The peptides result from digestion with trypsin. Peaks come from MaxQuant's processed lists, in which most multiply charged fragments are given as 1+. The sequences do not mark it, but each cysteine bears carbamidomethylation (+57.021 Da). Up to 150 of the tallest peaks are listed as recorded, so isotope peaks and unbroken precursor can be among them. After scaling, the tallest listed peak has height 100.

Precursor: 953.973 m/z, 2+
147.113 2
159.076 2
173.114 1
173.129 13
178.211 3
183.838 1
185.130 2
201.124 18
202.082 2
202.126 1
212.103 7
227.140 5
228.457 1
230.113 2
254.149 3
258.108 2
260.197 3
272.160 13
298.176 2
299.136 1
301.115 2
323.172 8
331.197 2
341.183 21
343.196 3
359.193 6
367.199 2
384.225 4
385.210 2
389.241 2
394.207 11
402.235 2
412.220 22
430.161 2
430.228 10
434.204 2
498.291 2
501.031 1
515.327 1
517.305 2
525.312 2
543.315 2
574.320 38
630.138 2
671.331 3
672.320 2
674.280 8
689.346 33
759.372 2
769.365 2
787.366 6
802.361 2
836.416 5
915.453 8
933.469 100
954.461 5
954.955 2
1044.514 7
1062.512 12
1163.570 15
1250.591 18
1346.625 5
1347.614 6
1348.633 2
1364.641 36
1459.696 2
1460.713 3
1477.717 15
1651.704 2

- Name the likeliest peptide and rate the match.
  SLASAINSTEPFN[Deamidated]GQELK
Match probability: 99%

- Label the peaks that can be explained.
    147.113 y1+
  159.076 int(AS)
  173.129 a2+
  185.130 int(LA)
  201.124 b2+
  202.082 int(NS)
  202.126 b2+ iso1
  212.103 int(ASA-H2O)
  230.113 int(ASA)
  254.149 b3-H2O+
  258.108 int(QE)
  260.197 y2+
  272.160 b3+
  301.115 int(N[Deamidated]GQ)
  331.197 a4+
  341.183 b4-H2O+
  343.196 int(LASA)
  359.193 b4+
  389.241 y3+
  402.235 a5+
  412.220 b5-H2O+
  430.228 b5+
  543.315 b6+
  574.320 y5+
  671.331 y6-H2O+
  672.320 y6-NH3+
  674.280 int(PFN[Deamidated]GQE)
  689.346 y6+
  836.416 y7+
  915.453 y8-H2O+
  933.469 y8+
  1062.512 y9+
  1163.570 y10+
  1250.591 y11+
  1346.625 y12-H2O+
  1347.614 y12-NH3+
  1364.641 y12+
  1459.696 y13-H2O+
  1477.717 y13+